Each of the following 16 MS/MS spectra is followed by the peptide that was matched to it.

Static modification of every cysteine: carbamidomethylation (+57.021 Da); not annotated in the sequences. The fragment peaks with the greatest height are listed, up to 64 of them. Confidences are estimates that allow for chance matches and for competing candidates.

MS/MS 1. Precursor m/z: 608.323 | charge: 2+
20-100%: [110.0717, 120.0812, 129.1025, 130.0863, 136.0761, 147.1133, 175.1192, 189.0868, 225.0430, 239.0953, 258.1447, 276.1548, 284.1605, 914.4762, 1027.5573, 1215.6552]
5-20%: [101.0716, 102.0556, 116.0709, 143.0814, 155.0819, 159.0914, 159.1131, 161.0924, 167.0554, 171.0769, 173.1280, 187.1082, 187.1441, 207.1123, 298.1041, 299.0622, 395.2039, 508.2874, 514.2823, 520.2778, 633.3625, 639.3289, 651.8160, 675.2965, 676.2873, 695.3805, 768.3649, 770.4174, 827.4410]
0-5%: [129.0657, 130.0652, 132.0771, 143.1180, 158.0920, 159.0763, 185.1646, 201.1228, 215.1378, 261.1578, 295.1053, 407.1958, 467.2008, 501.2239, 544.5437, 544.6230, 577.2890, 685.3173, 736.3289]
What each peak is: 147.1133: y1 +K, 276.1548: y2 +E, 407.1958: y3 +M, 520.2778: y4 +L, 633.3625: y5 +L, 770.4174: y6 +H, 827.4410: y7 +G, 914.4762: y8 +S, 1027.5573: y9 +I, 514.2823: y9++, 189.0868: b2 +ST, 129.1025: y1-H2O, 130.0863: y1-NH3, 258.1447: y2-H2O, 171.0769: b2-H2O, 284.1605: b3-H2O, 161.0924: a2, 395.2039: internal-ISGH, 102.0556: E immonium, 110.0717: H immonium
Match: STISGHLLMEK
Reliability: 99%
Other possibilities: nothing close

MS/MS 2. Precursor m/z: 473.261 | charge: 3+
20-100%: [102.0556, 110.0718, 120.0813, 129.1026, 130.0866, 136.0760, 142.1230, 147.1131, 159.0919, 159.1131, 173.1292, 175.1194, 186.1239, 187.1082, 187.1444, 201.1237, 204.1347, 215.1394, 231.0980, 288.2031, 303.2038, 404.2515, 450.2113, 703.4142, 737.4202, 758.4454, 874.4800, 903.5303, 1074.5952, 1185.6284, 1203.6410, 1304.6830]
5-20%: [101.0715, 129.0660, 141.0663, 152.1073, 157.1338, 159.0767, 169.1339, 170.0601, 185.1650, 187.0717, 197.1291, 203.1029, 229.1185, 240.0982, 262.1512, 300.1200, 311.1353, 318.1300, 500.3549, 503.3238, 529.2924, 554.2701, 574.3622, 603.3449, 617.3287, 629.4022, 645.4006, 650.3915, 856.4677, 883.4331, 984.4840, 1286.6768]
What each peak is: 147.1131: y1 +K, 204.1347: y2 +G, 303.2038: y3 +V, 152.1073: y3++, 404.2515: y4 +T, 503.3238: y5 +V, 650.3915: y6 +F, 737.4202: y7 +S, 874.4800: y8 +H, 1074.5952: y10 +SL, 1203.6410: y11 +E, 1304.6830: y12 +T, 215.1394: b2 +LT, 129.1026: y1-H2O, 130.0866: y1-NH3, 186.1239: y2-H2O, 187.1082: y2-NH3, 856.4677: y8-H2O, 529.2924: y10-NH3++, 1185.6284: y11-H2O, 1286.6768: y12-H2O, 197.1291: b2-H2O, 187.1444: a2, 173.1292: internal-SL-CO, 201.1237: internal-SL, 203.1029: internal-TE-CO, 231.0980: internal-TE, 300.1200: internal-TES-H2O, 318.1300: internal-TES, 102.0556: E immonium, 110.0718: H immonium, 120.0813: F immonium
Match: LTESLHSFVTVGK
Reliability: 99%
Other possibilities: nothing close

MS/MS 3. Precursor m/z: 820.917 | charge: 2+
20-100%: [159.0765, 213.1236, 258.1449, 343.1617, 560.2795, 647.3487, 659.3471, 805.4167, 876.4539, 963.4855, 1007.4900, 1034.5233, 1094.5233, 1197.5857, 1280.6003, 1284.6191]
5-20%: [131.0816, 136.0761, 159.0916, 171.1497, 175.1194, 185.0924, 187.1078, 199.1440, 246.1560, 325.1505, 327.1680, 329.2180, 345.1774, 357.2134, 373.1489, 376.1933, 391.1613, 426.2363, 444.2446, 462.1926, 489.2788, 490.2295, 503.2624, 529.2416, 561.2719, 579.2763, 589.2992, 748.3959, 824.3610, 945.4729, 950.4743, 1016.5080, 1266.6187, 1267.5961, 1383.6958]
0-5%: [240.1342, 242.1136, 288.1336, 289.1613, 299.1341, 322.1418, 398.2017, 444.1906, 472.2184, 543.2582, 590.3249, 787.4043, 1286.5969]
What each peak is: 175.1194: y1 +R, 289.1613: y2 +N, 376.1933: y3 +S, 489.2788: y4 +L, 590.3249: y5 +T, 647.3487: y6 +G, 748.3959: y7 +T, 805.4167: y8 +G, 876.4539: y9 +A, 963.4855: y10 +S, 1034.5233: y11 +A, 1197.5857: y12 +Y, 1284.6191: y13 +S, 1383.6958: y14 +V, 159.0765: b2 +SA, 258.1449: b3 +V, 357.2134: b4 +V, 444.2446: b5 +S, 787.4043: y8-H2O, 945.4729: y10-H2O, 1016.5080: y11-H2O, 1266.6187: y13-H2O, 1267.5961: y13-NH3, 240.1342: b3-H2O, 426.2363: b5-H2O, 589.2992: b6-H2O, 131.0816: a2, 329.2180: a4, 171.1497: internal-VV-CO, 187.1078: internal-VS, 199.1440: internal-VV, 322.1418: internal-SYA, 136.0761: Y immonium
Match: SAVVSYASAGTGTLSNR
Reliability: 99%
Other possibilities: nothing close

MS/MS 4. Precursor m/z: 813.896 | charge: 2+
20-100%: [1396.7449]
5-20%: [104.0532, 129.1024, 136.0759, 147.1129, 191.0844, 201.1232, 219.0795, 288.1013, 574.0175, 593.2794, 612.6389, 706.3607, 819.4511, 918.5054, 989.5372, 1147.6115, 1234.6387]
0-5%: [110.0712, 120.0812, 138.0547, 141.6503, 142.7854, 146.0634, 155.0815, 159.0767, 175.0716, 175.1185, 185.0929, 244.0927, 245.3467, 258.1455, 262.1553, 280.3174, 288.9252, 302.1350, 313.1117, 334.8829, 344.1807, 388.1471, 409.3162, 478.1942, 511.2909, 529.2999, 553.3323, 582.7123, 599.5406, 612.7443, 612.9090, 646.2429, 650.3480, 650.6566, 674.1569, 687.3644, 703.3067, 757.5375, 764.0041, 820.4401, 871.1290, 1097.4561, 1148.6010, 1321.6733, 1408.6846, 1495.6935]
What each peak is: 147.1129: y1 +K, 593.2794: y5, 706.3607: y6 +L, 819.4511: y7 +L, 918.5054: y8 +V, 989.5372: y9 +A, 1147.6115: y11 +GT, 1234.6387: y12 +S, 1321.6733: y13 +S, 219.0795: b2 +MS, 129.1024: y1-H2O, 258.1455: y2-H2O, 288.1013: b3-H2O, 191.0844: a2, 104.0532: M immonium
Match: MSSSSGTAVLLTDTEK
Reliability: 99%
Other possibilities: nothing close

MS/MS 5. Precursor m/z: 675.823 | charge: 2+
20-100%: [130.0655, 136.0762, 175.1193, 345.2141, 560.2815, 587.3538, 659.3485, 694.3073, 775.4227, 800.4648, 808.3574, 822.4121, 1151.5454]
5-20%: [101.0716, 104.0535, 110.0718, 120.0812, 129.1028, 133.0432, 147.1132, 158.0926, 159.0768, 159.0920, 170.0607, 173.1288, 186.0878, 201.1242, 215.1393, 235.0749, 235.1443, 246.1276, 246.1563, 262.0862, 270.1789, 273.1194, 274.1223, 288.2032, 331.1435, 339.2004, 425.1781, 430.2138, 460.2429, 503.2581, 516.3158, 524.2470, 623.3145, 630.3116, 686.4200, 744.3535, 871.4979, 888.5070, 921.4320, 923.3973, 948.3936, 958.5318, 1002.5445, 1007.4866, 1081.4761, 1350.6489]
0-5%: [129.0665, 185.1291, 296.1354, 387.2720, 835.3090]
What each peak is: 147.1132: y1 +K, 694.3073: y6, 808.3574: y7 +N, 921.4320: y8 +I, 1081.4761: y9 +C, 270.1789: b3 +VGL, 430.2138: b4 +C, 630.3116: y6-CH4SO, 744.3535: y7-CH4SO, 129.1028: a2, 1350.6489: prec, 104.0535: M immonium, 133.0432: C(cam) immonium
Match: VGLCINPTM[+15.9949]DSK
Reliability: 90%
Other possibilities: nothing close

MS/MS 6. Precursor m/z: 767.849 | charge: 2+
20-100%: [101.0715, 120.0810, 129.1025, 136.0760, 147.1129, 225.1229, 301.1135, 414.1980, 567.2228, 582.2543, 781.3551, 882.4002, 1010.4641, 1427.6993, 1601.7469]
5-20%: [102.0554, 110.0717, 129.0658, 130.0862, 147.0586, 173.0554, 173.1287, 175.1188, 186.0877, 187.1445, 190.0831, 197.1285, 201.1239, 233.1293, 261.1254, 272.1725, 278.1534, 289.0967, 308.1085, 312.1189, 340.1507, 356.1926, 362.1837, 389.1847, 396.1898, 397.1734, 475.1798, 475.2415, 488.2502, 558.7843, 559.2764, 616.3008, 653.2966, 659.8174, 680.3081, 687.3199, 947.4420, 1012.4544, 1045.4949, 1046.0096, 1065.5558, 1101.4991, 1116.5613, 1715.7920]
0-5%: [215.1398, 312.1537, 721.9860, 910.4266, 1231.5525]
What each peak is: 147.1129: y1 +K, 278.1534: y2 +M, 567.2228: y4 +CE, 680.3081: y5 +L, 781.3551: y6 +T, 882.4002: y7 +T, 1010.4641: y9 +GA, 225.1229: b2 +[-17.0265]-QL, 340.1507: b3 +D, 397.1734: b4 +G, 582.2543: b6 +QG, 653.2966: b7 +A, 129.1025: y1-H2O, 130.0862: y1-NH3, 261.1254: y2-NH3, 389.1847: y3-H2O, 197.1285: a2, 312.1537: a3, 301.1135: internal-DGQ, 414.1980: internal-LDGQ, 101.0715: Q immonium, 102.0554: E immonium
Match: [-17.0265]-QLDGQGATTLCEMK
Reliability: 99%
Other possibilities: nothing close

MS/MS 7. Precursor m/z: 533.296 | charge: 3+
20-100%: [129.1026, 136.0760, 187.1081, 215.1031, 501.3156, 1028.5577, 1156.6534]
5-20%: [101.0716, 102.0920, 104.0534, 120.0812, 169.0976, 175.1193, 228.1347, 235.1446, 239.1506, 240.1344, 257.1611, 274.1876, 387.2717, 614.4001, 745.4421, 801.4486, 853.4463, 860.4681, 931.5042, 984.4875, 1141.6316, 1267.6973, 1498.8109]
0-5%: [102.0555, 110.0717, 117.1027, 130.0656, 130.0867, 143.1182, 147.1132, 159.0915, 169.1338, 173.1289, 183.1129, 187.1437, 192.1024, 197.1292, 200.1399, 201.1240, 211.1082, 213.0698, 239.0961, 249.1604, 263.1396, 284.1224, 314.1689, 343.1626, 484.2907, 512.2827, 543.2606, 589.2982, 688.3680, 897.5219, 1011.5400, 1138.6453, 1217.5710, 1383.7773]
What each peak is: 175.1193: y1 +R, 274.1876: y2 +V, 387.2717: y3 +I, 501.3156: y4 +N, 614.4001: y5 +L, 745.4421: y6 +M, 860.4681: y7 +D, 931.5042: y8 +A, 1028.5577: y9 +P, 1156.6534: y10 +K, 1383.7773: y12 +VQ, 1498.8109: y13 +D, 215.1031: b2 +VD, 314.1689: b3 +V, 853.4463: b8, 984.4875: b9 +M, 257.1611: y2-NH3, 484.2907: y4-NH3, 1011.5400: y9-NH3, 1138.6453: y10-H2O, 1267.6973: y11-NH3, 187.1081: a2, 169.0976: internal-PA, 200.1399: internal-VQ-CO, 228.1347: internal-VQ, 284.1224: internal-PAD, 343.1626: internal-DVQ, 101.0716: Q immonium, 104.0534: M immonium
Match: VDVQKPADMLNIVR
Reliability: 99%
Other possibilities: nothing close

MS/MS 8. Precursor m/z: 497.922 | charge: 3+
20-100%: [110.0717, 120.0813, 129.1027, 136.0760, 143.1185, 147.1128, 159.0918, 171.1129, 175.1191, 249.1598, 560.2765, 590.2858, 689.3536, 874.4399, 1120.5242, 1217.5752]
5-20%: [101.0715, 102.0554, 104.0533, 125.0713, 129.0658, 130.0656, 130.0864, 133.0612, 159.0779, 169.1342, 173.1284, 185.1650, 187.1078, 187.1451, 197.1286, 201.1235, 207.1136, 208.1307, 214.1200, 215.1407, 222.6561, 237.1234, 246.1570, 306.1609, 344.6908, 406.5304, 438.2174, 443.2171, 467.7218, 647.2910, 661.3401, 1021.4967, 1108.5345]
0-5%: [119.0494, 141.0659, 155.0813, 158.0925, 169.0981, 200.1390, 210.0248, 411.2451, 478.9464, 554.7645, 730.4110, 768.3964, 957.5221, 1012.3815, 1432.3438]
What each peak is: 175.1191: y1 +R, 306.1609: y2 +M, 443.2171: y3 +H, 590.2858: y4 +F, 689.3536: y5 +V, 874.4399: y7 +GQ, 1021.4967: y8 +F, 1108.5345: y9 +S, 554.7645: y9++, 171.1129: b2 +VA, 158.0925: y1-NH3, 143.1185: a2, 214.1200: internal-VN, 101.0715: Q immonium, 104.0533: M immonium, 110.0717: H immonium, 120.0813: F immonium
Match: VAVNSFGQVFHMR
Reliability: 99%
Other possibilities: nothing close

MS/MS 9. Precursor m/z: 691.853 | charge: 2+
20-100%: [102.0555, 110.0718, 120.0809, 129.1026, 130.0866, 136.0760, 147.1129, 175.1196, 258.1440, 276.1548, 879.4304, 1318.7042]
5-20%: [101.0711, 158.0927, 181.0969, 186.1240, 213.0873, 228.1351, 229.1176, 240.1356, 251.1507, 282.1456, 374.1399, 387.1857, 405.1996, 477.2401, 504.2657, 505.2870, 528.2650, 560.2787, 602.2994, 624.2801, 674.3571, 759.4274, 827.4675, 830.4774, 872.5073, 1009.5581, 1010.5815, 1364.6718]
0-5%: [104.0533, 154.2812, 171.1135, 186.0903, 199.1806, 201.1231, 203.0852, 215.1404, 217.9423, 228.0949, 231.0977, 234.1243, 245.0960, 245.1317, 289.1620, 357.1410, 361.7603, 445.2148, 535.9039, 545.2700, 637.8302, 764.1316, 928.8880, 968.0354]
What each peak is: 147.1129: y1 +K, 276.1548: y2 +E, 405.1996: y3 +E, 504.2657: y4 +V, 759.4274: y7 +VGV, 872.5073: y8 +L, 1009.5581: y9 +H, 505.2870: y9++, 245.0960: b2 +M[+15.9949]P, 374.1399: b3 +E, 624.2801: b5 +HL, 879.4304: b8 +VGV, 129.1026: y1-H2O, 130.0866: y1-NH3, 258.1440: y2-H2O, 387.1857: y3-H2O, 181.0969: b2-CH4SO, 560.2787: b5-CH4SO, 545.2700: b10-H2O++, 102.0555: E immonium, 104.0533: M immonium, 110.0718: H immonium
Match: M[+15.9949]PEHLVGVVEEK
Reliability: 99%
Other possibilities: nothing close

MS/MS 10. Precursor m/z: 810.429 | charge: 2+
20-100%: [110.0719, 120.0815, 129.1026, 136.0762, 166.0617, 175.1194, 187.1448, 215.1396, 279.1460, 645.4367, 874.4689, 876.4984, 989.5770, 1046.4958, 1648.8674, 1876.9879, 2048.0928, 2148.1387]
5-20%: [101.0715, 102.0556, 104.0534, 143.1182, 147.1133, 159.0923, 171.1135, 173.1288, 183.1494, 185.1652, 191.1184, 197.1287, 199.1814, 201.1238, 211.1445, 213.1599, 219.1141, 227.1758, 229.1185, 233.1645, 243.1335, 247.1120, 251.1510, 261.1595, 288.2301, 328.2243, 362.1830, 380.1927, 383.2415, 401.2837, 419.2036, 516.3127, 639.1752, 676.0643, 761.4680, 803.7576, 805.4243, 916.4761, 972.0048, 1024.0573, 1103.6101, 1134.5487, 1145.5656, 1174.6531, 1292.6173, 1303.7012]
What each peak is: 175.1194: y1 +R, 1046.4958: y8, 1145.5656: y9 +V, 215.1396: b2 +TI, 328.2243: b3 +I, 197.1287: b2-H2O, 187.1448: a2, 120.0815: F immonium, 136.0762: Y immonium
Match: TIIFVPSYFDYVR
Reliability: 90%
Other possibilities: nothing close

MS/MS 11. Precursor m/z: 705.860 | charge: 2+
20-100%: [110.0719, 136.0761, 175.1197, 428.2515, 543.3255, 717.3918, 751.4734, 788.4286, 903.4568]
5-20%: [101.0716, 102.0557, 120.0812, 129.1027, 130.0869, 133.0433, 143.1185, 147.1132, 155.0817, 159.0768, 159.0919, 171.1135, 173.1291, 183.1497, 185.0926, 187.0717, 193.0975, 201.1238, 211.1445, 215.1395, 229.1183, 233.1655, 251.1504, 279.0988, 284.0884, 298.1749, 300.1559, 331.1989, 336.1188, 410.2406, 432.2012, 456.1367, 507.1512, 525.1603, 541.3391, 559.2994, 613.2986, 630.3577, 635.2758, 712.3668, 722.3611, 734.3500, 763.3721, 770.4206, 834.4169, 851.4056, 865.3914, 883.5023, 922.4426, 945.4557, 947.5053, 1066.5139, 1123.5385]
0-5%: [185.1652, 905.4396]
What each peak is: 147.1132: y1 +K, 331.1989: y3 +PS, 428.2515: y4 +P, 541.3391: y5 +L, 751.4734: y7 +PL, 187.0717: b2 +EG, 129.1027: y1-H2O, 130.0869: y1-NH3, 410.2406: y4-H2O, 284.0884: b3-H2O, 456.1367: b5-H2O, 102.0557: a1, 159.0768: a2
Match: EGDDGSVPLLPPSK
Reliability: 90%
Other possibilities: nothing close

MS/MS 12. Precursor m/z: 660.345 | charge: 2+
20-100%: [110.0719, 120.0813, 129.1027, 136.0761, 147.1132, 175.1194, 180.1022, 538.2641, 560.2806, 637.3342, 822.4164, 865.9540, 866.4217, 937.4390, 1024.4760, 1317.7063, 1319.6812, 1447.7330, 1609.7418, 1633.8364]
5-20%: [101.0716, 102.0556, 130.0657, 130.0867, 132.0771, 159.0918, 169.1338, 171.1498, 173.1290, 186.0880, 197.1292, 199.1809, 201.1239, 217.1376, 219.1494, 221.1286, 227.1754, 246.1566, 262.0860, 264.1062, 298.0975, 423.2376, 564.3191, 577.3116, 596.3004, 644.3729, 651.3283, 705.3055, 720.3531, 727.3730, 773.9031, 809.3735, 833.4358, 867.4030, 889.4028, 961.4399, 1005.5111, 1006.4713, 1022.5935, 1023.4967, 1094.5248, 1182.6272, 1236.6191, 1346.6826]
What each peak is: 147.1132: y1 +K, 596.3004: y6, 1022.5935: y10, 1182.6272: y11 +C, 298.0975: b2 +HC, 129.1027: y1-H2O, 130.0867: y1-NH3, 651.3283: prec-H2O++, 1319.6812: prec, 110.0719: H immonium, 120.0813: F immonium
Match: HCTLVLSFGGTK
Reliability: 90%
Other possibilities: nothing close

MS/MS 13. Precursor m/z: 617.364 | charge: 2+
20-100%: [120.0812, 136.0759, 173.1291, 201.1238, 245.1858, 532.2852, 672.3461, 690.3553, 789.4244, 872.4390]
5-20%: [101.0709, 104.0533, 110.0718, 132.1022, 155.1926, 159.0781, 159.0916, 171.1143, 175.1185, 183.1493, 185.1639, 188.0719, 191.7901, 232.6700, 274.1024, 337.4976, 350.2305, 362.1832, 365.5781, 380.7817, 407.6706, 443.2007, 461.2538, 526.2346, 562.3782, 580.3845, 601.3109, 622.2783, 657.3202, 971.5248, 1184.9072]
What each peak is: 132.1022: y1 +L, 245.1858: y2 +L, 362.1832: b3 +[-17.0265]-QLH, 461.2538: b4 +V, 532.2852: b5 +A, 690.3553: b7 +SA, 789.4244: b8 +V, 601.3109: b6-H2O, 672.3461: b7-H2O, 971.5248: b10-H2O, 159.0781: internal-AS, 171.1143: internal-VA, 173.1291: internal-LS-CO, 201.1238: internal-LS, 101.0709: Q immonium, 110.0718: H immonium
Match: [-17.0265]-QLHVASAVLSLL
Reliability: 99%
Other possibilities: nothing close

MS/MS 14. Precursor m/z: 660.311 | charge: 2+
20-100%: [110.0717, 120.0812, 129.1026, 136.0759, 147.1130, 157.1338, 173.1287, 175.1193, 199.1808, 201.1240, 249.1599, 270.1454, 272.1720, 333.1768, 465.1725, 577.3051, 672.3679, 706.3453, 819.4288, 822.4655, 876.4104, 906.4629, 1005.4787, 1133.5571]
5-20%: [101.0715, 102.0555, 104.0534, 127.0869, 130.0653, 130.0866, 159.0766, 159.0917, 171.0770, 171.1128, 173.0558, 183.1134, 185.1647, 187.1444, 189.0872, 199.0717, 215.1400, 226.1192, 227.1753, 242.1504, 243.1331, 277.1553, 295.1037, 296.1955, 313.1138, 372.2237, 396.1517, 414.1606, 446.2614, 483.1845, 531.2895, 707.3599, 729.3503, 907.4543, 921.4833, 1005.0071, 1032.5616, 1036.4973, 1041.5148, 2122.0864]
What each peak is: 147.1130: y1 +K, 333.1768: y3 +GE, 446.2614: y4 +L, 577.3051: y5 +M, 706.3453: y6 +E, 819.4288: y7 +L, 906.4629: y8 +S, 199.0717: b2 +[-17.0265]-QS, 313.1138: b3 +N, 414.1606: b4 +T, 129.1026: y1-H2O, 130.0866: y1-NH3, 295.1037: b3-H2O, 396.1517: b4-H2O, 483.1845: b5-H2O, 171.0770: a2, 101.0715: Q immonium, 102.0555: E immonium, 104.0534: M immonium
Match: [-17.0265]-QSNTSLEMLGEK
Reliability: 99%
Other possibilities: nothing close

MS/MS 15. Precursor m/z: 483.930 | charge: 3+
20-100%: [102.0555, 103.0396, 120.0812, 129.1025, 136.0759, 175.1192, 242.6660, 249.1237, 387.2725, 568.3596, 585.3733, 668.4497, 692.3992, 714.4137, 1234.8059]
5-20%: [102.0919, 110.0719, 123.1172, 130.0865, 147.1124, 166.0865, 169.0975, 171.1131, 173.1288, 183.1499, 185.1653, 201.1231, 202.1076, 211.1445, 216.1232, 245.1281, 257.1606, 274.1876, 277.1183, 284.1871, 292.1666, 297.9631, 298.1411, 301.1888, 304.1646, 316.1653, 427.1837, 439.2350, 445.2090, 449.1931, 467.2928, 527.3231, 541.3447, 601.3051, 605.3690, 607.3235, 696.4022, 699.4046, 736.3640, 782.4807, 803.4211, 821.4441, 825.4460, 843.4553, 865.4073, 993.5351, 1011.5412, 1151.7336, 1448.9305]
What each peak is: 175.1192: y1 +R, 274.1876: y2 +V, 387.2725: y3 +L, 242.6660: y4++ +P, 585.3733: y5 +T, 714.4137: y6 +E, 843.4553: y7 +E, 1011.5412: y9 +PA, 292.1666: b2 +YK, 439.2350: b3 +F, 607.3235: b5 +PA, 304.1646: b5++, 736.3640: b6 +E, 865.4073: b7 +E, 257.1606: y2-NH3, 467.2928: y4-NH3, 284.1871: y5-H2O++, 696.4022: y6-H2O, 825.4460: y7-H2O, 993.5351: y9-H2O, 169.0975: internal-PA, 183.1499: internal-PL-CO, 211.1445: internal-PL, 245.1281: internal-FP, 298.1411: internal-PAE, 316.1653: internal-FPA, 427.1837: internal-PAEE, 445.2090: internal-FPAE, 102.0555: E immonium, 120.0812: F immonium, 136.0759: Y immonium
Match: YKFPAEETPLVR
Reliability: 99%
Other possibilities: nothing close

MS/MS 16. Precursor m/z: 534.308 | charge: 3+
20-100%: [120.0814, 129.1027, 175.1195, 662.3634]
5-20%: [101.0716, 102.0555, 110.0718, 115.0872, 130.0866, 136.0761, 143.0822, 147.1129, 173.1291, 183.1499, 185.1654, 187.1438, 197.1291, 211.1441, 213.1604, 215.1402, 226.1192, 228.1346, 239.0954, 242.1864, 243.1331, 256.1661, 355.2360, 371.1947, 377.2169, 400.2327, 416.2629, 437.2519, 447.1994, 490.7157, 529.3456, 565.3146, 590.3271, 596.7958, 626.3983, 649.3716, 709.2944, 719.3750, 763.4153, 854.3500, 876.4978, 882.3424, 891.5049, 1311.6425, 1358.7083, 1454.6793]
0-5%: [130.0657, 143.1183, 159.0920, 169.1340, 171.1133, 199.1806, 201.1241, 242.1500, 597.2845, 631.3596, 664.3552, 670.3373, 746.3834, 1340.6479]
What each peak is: 175.1195: y1 +R, 437.2519: y3 +YV, 565.3146: y4 +Q, 662.3634: y5 +P, 763.4153: y6 +T, 876.4978: y7 +L, 143.0822: b2 +AA, 256.1661: b3 +L, 355.2360: b4 +V, 746.3834: y6-NH3, 115.0872: a2, 371.1947: internal-LEQ, 101.0716: Q immonium, 102.0555: E immonium, 136.0761: Y immonium
Match: AALVLEQLTPQYVR
Reliability: 99%
Other possibilities: nothing close

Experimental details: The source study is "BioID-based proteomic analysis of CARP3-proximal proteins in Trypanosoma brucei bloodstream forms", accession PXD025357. Organism: Trypanosoma brucei. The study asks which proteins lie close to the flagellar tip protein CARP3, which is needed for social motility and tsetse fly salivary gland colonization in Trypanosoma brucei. The protease here was trypsin. The experiment used Q Exactive as its mass spectrometer. Processing: isotope clusters collapsed and converted to charge 1; other peaks left as measured.